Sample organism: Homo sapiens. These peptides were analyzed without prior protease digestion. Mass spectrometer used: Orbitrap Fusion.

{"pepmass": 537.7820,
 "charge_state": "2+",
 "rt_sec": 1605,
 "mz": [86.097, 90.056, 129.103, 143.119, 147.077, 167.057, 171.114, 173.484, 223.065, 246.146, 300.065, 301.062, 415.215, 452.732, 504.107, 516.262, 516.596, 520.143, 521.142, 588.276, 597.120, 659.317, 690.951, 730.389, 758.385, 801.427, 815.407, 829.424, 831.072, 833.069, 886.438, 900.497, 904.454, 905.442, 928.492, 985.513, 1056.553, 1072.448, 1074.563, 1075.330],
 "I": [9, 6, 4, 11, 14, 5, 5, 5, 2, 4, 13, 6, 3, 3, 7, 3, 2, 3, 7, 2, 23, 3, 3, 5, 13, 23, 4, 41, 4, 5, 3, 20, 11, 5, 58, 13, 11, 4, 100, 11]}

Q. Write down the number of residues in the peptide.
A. Peptide length = 11 residues.

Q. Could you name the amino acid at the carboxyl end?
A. Alanine, i.e. A.

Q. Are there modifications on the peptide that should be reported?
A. No, there is none to report.

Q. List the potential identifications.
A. GLSERSQAVGA 0.99

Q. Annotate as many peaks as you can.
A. 1074.563: precursor | 928.492: b9 | 829.424: b8 | 801.427: a8 | 900.497: a9 | 147.077: y2 | 758.385: b7 | 985.513: b10 | 143.119: a2 | 904.454: y9 | 86.097: L/I immonium | 90.056: y1 | 171.114: b2 | 730.389: a7 | 246.146: y3 | 415.215: b8++ | 452.732: y9++ | 886.438: y9-H2O

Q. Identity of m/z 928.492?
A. m/z 928.492 represents b9, namely the first 9 residues (GLSERSQAV), charge 1+.

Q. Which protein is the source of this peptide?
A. Cation-independent mannose-6-phosphate receptor (IGF2R, P11717), residues 2298 to 2308.

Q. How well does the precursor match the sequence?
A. By calculation the m/z is 537.7805, which means an error of +2.7 ppm.